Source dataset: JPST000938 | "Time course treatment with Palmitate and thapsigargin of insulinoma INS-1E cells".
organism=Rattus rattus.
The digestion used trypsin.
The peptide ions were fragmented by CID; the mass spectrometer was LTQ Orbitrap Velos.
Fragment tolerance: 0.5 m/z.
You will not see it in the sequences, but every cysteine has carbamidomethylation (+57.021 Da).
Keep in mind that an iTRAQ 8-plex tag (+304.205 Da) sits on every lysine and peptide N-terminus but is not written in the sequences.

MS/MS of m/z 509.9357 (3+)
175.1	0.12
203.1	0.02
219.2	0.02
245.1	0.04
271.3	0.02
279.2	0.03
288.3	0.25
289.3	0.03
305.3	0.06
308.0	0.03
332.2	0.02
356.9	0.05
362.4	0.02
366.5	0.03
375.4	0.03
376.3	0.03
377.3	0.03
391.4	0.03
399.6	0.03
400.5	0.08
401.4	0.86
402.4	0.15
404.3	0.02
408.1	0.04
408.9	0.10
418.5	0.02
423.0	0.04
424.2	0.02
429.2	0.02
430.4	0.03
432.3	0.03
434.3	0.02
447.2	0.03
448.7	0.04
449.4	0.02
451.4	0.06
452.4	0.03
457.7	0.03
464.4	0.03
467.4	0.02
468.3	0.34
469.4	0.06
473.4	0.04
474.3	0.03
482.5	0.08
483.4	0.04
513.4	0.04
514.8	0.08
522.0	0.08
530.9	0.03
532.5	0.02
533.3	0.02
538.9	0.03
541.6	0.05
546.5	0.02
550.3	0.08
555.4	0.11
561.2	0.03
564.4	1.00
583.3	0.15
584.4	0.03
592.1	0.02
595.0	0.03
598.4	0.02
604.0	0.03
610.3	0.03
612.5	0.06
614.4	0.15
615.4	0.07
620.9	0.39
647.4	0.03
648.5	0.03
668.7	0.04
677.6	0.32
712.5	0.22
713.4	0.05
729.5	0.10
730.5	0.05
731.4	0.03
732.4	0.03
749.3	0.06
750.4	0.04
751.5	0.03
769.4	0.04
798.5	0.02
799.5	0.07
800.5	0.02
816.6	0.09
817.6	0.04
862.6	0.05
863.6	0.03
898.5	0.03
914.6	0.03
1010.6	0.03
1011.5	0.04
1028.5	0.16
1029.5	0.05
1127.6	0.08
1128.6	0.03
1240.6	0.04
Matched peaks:
* 175.1 = y1
* 288.3 = y2
* 401.4 = y3
* 614.4 = y5
* 729.5 = y6
* 816.6 = y7
* 408.9 = y7++
* 473.4 = y8++
* 530.9 = y9++
* 468.3 = b1
* 583.3 = b2
* 712.5 = b3
* 914.6 = b5
* 1028.5 = b6
* 514.8 = b6++
* 1127.6 = b7
* 564.4 = b7++
* 1240.6 = b8
* 620.9 = b8++
* 677.6 = b9++
* 522.0 = y9-H2O++
* 400.5 = b4++ or y7-NH3++
* 555.4 = b7-H2O++ or a2
* 402.4 = y3 M+1
* 469.4 = b1 M+1
* 584.4 = b2 M+1
* 615.4 = y5 M+1
* 713.4 = b3 M+1
* 730.5 = y6 M+1
* 817.6 = y7 M+1
* 1029.5 = b6 M+1
* 1128.6 = b7 M+1
Match: YDESDNVLIR - 99%
Chemical formula: C59[13C]7H106N17[15N]O23 | Theoretical neutral mass: 1526.7883 Da | Backbone bonds with an ion: 9 of 9 | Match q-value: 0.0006 | Stretches of unproven order: none